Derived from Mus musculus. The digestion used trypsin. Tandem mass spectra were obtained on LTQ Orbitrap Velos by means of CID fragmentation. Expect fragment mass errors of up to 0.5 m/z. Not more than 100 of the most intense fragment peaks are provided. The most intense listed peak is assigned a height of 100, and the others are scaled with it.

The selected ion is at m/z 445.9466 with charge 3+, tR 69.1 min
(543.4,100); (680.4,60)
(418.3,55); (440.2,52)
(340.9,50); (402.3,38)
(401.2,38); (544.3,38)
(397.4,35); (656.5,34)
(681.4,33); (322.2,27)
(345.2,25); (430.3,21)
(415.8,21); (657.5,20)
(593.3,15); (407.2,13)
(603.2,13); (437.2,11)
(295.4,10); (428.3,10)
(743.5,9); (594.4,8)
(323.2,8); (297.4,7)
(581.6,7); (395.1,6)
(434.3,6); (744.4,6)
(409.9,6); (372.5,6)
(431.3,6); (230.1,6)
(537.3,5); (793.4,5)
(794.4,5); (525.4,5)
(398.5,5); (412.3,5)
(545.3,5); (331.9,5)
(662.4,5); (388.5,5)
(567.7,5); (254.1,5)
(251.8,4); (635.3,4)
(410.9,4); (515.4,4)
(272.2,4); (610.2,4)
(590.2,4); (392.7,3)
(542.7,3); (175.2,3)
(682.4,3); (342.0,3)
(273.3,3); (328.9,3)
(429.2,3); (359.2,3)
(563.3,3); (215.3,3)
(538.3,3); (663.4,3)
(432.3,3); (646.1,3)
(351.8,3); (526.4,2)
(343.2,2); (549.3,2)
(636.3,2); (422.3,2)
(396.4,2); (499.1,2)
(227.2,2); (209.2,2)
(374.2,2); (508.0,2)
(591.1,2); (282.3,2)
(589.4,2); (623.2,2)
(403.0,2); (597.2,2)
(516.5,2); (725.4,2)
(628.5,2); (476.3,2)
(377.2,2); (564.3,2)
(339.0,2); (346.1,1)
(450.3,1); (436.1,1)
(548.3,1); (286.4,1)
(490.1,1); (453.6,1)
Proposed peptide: (tmt)-SIIVTVVYGR [low]
Precursor neutral mass: 1334.818 Da
Peaks accounted for:
  543.4 b3
  440.2 precursor-H2O^3
  402.3 a2
  544.3 b3 isotope
  397.4 y7^2
  430.3 b2
  593.3 y5
  743.5 b5
  395.1 y3
  431.3 b2 isotope
  793.4 y7
  515.4 a3
  175.2 y1